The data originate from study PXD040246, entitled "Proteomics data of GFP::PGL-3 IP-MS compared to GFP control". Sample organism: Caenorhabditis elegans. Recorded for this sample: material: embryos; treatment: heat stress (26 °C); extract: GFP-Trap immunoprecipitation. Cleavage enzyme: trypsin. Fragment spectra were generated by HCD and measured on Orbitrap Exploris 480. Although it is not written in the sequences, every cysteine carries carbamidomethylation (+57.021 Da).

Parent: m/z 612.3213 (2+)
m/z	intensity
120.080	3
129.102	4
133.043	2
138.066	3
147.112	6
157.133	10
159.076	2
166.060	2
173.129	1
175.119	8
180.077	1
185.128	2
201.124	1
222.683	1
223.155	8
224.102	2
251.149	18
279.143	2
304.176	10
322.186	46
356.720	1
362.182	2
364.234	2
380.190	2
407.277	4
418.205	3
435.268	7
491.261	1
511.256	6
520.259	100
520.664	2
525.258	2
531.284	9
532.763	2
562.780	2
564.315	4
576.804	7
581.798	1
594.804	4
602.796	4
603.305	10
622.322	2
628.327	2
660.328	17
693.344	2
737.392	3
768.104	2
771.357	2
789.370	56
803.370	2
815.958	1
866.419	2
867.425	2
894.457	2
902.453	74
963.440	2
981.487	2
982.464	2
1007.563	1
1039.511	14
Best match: ALHLEELNER
Reliability: secure
Modified residues: none; Elemental formula: C52H86N16O18; Calculated mass: 1222.6306 Da; Bond coverage: 8 of 9; Observed mass: 1222.628 Da
Fragment matches: {"157.133": "a2", "175.119": "y1", "185.128": "b2", "223.155": "internal LH-CO", "251.149": "internal LH", "304.176": "b3-H2O", "322.186": "b3", "362.182": "internal HLE-H2O", "364.234": "internal LHL", "380.190": "internal HLE", "407.277": "a4", "418.205": "y3", "435.268": "b4", "511.256": "y8-H2O++", "520.259": "y8++", "525.258": "b9++", "531.284": "y4", "564.315": "b5", "576.804": "y9++", "603.305": "precursor-H2O++", "660.328": "y5", "693.344": "b6", "771.357": "y6-H2O", "789.370": "y6", "902.453": "y7", "1039.511": "y8"}